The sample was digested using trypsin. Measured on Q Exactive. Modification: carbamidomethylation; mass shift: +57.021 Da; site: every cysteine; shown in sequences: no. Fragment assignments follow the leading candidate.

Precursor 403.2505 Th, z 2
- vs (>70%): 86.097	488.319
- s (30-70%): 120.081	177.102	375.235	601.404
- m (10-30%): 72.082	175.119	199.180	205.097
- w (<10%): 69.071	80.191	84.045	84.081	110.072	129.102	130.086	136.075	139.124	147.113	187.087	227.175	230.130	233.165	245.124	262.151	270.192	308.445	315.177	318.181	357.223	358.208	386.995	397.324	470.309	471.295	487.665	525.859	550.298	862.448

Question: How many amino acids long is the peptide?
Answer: The peptide is 7 residues long.

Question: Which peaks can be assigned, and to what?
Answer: 86.10 is immonium L/I, 120.08 is immonium F, 175.12 is y1, 177.10 is a2, 187.09 is b2-H2O, 199.18 is internal IL-CO, 205.10 is b2, 227.18 is internal IL, 245.12 is y2-NH3, 262.15 is y2, 318.18 is b3, 357.22 is y3-H2O, 358.21 is y3-NH3, 375.24 is y3, 470.31 is y4-H2O, 471.30 is y4-NH3, 488.32 is y4, 601.40 is y5

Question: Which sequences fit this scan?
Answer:
#1 GFILLSR - 99%

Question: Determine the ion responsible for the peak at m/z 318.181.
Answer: m/z: 318.181 | Ion: b3 | Description: the first 3 residues (GFI), charge 1+

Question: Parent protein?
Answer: Transporter, MotA/TolQ/ExbB proton channel family protein (TPHV1_80004, A0A0B7H2Q2, Treponema phagedenis), residues 124 to 130; number of other genes with the same peptide: 2.